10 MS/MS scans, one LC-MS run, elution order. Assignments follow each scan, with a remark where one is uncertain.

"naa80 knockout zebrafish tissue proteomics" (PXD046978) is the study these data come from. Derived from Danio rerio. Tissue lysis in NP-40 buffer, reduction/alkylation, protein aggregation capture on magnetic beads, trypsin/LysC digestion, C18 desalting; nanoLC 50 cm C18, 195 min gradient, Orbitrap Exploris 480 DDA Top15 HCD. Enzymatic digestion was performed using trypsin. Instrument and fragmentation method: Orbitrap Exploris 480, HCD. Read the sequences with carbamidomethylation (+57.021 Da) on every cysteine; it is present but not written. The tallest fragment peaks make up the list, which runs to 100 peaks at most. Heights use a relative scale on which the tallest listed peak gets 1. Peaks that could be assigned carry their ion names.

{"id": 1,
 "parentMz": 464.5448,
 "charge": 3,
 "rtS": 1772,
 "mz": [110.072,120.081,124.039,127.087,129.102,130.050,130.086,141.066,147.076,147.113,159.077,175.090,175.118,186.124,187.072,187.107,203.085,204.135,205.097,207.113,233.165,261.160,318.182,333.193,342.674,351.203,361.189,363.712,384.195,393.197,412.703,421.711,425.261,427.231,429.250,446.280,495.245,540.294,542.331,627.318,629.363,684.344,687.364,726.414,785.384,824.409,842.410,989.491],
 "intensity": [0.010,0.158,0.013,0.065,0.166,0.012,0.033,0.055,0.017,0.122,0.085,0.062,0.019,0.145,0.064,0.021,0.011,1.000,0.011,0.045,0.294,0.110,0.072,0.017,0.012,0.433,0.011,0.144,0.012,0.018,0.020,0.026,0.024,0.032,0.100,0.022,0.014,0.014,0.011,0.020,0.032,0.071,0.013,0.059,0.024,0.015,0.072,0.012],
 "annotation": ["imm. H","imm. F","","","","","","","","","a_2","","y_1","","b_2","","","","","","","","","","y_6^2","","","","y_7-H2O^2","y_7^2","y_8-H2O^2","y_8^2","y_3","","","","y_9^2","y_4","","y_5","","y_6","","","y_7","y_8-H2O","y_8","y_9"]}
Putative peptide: GEESFGTGSDHIR
Probability: 99%
Close rivals: none found

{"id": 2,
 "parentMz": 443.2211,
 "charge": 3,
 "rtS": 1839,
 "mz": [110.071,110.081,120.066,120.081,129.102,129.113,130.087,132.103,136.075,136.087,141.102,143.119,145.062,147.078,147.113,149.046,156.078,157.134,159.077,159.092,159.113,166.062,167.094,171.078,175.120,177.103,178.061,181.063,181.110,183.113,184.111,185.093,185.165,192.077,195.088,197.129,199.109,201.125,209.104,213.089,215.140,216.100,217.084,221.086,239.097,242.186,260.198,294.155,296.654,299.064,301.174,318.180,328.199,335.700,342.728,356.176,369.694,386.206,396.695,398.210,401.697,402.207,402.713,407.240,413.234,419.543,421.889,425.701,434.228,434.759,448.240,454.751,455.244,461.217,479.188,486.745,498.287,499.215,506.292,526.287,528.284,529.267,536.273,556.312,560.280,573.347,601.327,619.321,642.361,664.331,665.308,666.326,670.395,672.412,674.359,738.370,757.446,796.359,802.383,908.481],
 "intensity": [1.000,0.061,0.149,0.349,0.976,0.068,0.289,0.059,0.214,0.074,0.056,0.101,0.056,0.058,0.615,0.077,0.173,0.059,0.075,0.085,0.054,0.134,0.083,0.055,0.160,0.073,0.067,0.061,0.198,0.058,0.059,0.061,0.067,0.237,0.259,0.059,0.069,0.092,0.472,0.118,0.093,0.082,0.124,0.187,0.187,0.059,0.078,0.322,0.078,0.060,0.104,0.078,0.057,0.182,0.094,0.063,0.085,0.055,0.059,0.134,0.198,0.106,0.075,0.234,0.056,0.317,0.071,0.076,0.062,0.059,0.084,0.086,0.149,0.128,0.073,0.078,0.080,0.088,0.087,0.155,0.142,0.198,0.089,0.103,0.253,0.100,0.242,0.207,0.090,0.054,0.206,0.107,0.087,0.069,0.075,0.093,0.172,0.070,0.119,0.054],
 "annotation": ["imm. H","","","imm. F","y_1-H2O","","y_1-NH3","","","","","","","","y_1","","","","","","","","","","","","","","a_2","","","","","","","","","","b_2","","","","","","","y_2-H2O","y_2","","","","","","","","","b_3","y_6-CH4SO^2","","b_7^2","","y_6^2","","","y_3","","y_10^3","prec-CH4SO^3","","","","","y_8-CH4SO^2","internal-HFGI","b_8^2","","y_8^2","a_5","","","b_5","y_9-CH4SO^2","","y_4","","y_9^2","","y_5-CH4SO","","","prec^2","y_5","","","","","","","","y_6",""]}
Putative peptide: AHFGIHEEM[Oxidation]LK
Probability: 99%
Close rivals: none found

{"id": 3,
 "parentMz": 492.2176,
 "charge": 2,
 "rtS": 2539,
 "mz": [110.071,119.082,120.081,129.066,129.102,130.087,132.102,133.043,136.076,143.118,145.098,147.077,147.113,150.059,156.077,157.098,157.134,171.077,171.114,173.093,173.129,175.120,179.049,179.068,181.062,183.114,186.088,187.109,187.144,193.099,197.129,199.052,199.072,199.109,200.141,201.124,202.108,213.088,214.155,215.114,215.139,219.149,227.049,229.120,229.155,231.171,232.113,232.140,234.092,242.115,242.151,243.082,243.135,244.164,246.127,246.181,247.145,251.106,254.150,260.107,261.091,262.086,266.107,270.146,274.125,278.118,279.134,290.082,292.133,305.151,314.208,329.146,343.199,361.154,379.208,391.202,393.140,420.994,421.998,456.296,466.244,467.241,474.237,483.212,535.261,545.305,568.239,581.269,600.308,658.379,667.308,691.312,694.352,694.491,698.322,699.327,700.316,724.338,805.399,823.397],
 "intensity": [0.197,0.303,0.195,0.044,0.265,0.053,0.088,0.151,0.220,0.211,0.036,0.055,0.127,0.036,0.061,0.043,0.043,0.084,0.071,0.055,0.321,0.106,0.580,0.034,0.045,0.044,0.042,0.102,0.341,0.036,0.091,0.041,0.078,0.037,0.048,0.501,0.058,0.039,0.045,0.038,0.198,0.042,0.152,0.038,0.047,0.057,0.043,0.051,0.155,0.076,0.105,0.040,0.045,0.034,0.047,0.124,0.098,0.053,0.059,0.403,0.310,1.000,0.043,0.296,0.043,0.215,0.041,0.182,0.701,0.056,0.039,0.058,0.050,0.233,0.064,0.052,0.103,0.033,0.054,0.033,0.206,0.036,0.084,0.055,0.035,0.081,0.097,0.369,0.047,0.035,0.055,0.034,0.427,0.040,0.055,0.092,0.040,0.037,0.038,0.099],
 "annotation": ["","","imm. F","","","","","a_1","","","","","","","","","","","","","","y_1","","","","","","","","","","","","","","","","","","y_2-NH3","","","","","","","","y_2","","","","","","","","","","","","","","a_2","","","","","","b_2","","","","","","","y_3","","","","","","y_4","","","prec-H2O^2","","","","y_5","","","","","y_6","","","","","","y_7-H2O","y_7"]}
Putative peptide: CEIDSFGR
Probability: 99%
Close rivals: none found

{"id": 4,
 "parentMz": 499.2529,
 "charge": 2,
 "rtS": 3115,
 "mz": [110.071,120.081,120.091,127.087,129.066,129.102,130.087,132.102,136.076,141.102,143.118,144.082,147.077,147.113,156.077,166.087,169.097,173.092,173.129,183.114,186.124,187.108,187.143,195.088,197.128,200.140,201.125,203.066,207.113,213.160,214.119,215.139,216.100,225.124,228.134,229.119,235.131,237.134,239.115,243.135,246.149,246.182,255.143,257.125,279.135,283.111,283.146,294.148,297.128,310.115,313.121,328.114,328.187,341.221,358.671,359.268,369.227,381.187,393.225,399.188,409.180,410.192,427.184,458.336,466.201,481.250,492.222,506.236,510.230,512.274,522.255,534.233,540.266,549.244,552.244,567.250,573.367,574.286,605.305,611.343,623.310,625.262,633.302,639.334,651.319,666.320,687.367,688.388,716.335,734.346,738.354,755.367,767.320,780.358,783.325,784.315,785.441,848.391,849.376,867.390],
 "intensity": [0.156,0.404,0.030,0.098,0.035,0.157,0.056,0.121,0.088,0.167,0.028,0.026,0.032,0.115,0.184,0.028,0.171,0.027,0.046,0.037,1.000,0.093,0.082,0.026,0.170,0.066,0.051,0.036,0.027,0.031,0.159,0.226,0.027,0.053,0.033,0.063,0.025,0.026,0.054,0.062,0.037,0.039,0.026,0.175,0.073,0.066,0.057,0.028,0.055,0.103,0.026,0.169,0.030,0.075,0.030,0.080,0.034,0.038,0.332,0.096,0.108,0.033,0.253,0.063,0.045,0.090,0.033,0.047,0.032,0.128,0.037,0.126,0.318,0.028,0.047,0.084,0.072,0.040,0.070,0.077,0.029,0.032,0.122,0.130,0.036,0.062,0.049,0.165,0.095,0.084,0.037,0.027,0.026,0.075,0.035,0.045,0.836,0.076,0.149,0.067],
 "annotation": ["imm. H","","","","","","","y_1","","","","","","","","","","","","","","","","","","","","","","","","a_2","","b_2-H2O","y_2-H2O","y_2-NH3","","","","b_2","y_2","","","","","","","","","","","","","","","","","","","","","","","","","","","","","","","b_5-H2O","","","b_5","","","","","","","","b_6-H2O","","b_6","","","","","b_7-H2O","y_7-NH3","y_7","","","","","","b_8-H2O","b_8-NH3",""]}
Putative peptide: ELGDHVTNL
Probability: 80%
Close rivals: something unlisted 20%

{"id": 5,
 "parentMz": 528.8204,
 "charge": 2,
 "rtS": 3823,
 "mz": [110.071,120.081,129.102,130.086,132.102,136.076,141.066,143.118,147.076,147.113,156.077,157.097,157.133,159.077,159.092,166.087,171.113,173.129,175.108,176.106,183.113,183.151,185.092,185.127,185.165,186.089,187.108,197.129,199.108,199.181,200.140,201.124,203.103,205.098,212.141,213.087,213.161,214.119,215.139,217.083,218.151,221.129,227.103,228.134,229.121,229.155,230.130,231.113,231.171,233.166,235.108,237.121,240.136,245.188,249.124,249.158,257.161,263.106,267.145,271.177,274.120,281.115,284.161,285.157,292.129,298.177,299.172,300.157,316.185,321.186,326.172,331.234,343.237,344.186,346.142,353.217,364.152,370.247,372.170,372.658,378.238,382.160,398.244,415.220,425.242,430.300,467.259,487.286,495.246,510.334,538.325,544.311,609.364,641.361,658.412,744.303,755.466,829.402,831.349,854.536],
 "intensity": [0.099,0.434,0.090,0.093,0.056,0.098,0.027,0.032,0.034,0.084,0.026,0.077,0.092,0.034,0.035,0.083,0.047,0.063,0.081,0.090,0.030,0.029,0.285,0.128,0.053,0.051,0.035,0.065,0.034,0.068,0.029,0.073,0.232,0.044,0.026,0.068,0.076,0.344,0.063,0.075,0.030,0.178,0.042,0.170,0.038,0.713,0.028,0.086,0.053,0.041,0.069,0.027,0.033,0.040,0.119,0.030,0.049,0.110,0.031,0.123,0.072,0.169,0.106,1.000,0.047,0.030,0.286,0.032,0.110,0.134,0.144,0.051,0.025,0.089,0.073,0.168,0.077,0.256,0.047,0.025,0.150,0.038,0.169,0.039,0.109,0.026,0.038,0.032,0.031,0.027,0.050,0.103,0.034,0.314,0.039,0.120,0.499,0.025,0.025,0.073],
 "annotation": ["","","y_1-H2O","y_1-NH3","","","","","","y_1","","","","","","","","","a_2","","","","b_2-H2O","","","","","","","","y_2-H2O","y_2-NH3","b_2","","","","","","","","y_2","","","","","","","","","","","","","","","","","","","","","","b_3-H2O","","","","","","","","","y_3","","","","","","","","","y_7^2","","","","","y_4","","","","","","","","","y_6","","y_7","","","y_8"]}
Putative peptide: TTVPEVVLAK
Probability: 99%
Close rivals: none found

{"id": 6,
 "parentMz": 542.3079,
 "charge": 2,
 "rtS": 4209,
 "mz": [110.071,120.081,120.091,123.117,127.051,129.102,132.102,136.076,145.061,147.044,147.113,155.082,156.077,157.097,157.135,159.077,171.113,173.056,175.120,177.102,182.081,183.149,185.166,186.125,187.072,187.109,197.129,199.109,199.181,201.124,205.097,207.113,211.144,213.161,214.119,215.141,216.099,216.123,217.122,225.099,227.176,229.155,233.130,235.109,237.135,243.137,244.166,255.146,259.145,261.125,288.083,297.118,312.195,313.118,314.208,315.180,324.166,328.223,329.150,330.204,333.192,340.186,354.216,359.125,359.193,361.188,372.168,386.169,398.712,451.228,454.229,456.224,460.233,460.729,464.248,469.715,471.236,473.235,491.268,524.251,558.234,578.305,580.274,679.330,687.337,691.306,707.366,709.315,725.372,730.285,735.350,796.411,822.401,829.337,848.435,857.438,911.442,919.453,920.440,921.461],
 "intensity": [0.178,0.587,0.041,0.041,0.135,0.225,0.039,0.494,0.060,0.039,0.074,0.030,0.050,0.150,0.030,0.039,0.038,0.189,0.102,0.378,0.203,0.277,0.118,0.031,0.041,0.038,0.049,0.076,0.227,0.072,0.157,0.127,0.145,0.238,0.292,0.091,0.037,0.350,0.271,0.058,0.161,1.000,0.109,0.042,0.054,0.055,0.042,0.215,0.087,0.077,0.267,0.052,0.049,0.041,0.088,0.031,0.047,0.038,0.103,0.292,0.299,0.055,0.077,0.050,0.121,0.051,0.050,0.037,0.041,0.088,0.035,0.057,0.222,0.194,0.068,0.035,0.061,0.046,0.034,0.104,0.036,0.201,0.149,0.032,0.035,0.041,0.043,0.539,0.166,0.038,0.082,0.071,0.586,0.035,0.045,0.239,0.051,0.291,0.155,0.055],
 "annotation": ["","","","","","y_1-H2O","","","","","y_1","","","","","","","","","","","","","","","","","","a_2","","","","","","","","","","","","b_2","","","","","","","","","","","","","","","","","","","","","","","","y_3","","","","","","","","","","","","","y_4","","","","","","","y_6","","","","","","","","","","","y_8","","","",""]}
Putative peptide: IIGIDVNPDK
Probability: 55%
Close rivals: something unlisted 45%

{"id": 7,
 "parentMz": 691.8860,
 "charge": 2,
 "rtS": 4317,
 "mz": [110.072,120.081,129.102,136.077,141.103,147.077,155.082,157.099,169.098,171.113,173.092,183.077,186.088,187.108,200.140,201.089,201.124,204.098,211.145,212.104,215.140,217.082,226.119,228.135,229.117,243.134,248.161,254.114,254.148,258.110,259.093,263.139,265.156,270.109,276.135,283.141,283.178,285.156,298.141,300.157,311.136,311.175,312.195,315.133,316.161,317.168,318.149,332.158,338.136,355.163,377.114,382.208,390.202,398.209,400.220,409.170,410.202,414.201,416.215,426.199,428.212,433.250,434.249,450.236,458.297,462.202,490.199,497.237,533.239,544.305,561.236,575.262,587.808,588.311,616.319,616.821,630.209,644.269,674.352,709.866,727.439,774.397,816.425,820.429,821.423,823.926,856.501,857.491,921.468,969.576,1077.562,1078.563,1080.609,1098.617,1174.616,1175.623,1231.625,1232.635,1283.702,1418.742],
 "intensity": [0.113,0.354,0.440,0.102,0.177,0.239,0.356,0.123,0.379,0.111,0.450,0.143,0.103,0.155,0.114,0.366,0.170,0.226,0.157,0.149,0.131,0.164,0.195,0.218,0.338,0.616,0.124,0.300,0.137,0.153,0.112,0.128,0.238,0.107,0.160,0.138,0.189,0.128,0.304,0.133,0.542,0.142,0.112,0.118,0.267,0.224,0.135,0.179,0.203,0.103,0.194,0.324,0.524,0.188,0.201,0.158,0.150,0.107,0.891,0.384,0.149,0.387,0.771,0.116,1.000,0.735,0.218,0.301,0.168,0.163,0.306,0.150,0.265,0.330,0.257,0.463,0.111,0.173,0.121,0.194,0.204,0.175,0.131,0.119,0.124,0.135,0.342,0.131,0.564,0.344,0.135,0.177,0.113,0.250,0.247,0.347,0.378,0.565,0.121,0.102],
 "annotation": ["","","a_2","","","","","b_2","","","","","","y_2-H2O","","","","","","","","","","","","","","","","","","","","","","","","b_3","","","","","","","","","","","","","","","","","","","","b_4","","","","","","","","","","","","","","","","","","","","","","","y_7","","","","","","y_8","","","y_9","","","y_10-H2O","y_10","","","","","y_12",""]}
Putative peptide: VGQELEVRPGIVS
Probability: 75%
Close rivals: something unlisted 25%

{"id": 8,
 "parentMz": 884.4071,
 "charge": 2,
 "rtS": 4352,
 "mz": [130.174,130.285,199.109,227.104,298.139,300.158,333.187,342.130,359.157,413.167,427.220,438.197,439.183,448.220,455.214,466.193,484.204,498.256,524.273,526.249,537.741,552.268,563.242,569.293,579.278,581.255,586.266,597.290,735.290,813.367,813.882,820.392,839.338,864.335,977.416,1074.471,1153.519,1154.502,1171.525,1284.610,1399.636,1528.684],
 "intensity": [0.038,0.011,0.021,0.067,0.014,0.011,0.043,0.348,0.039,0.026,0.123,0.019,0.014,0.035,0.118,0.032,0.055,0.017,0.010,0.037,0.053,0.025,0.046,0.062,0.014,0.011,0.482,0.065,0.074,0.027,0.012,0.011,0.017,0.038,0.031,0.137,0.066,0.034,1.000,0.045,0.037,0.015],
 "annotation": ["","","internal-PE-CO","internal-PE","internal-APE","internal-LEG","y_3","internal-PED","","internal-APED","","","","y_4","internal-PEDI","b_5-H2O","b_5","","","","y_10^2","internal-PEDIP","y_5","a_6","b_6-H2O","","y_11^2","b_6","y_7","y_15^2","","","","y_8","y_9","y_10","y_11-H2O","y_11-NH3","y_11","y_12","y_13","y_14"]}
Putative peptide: AAPEDIPPLEGDDDASR
Probability: 99%
Close rivals: none found

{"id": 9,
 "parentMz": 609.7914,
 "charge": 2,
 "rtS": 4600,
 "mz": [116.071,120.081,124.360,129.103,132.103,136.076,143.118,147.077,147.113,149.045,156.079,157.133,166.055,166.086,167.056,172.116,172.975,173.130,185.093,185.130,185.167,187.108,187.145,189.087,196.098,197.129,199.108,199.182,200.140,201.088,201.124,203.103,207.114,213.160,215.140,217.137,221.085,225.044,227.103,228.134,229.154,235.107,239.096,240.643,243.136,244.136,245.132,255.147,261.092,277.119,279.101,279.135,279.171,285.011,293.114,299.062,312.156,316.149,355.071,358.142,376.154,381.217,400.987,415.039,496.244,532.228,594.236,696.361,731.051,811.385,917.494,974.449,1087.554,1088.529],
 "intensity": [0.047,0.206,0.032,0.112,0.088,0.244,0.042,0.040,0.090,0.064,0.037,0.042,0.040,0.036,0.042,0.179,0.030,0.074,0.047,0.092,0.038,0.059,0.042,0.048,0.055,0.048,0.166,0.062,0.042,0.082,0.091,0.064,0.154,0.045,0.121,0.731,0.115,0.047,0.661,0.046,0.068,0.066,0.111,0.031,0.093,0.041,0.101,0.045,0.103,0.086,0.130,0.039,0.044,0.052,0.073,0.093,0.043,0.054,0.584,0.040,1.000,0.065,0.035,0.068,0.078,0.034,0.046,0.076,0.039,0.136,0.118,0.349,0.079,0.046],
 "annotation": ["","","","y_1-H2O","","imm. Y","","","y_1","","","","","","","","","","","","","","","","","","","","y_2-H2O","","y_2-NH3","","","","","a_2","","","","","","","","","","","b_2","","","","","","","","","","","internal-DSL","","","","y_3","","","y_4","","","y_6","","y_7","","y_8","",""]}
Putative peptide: MIYDSLDYAK
Probability: 90%
Close rivals: none found

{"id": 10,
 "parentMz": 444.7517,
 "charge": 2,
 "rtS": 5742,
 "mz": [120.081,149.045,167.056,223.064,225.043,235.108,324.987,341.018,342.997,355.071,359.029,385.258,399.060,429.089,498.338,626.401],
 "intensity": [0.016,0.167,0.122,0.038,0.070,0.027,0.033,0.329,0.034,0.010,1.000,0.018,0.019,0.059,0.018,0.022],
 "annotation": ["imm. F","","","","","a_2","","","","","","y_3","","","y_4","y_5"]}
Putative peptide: DFQLPIR
Probability: 80%
Close rivals: something unlisted 20%